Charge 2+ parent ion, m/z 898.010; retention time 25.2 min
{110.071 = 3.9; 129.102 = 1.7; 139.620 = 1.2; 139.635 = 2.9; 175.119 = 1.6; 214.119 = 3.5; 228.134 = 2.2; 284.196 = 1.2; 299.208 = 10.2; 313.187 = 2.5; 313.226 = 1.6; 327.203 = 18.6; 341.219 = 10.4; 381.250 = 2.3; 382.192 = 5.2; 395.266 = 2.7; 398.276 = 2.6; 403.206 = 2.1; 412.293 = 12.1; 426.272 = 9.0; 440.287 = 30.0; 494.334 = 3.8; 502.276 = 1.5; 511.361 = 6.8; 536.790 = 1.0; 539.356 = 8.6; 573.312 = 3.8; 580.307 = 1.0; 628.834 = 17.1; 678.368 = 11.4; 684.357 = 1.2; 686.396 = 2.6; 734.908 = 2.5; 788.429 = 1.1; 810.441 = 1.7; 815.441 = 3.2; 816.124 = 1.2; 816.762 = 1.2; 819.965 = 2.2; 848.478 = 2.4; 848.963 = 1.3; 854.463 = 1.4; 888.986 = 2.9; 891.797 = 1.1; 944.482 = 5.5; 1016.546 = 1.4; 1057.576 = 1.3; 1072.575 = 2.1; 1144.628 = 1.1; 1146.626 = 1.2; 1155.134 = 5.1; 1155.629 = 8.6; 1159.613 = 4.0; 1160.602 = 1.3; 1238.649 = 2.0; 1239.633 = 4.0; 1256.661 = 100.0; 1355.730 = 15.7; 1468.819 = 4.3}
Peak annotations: y(1) = 175.119, y(3) = 403.206, y(4) = 502.276, y(5) = 573.312, y(6) = 686.396, y(7) = 815.441, y(8) = 944.482, y(9) = 1072.575, y(9)^2 = 536.790, y(10) = 1159.613, y(10)^2 = 580.307, y(11) = 1256.661, y(11)^2 = 628.834, y(12) = 1355.730, y(12)^2 = 678.368, y(13) = 1468.819, y(13)^2 = 734.908, y(15)^2 = 819.965, y(16)^2 = 848.478, b(3) = 214.119, b(4) = 327.203, b(5) = 440.287, b(6) = 539.356, b(9)^2 = 426.272, y(11)-18 = 1238.649, y(11)-17 = 1239.633, a(2) = 129.102, a(4) = 299.208, a(5) = 412.293, a(6) = 511.361, internal-GGL = 228.134, internal-GLI = 284.196, internal-PSK = 313.187, internal-GGLI = 341.219, internal-PSKEEI = 684.357
Putative IDs:
1. VGGLIVPSKEEIAVNNR (99%)
Theoretical neutral mass: 1793.9999 Da; Intensity explained: 84%; Cleavages seen: 15 of 16; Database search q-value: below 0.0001; Source protein: Ribosomal RNA small subunit methyltransferase H (rsmH, F0RDS6); Measured neutral mass: 1794.005 Da; Order not shown by the fragments: none

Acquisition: Species listed for the study: Cellulophaga lytica and Pseudosulfitobacter pseudonitzschiae. Cleaved with trypsin. Setup: Orbitrap Exploris 480, HCD.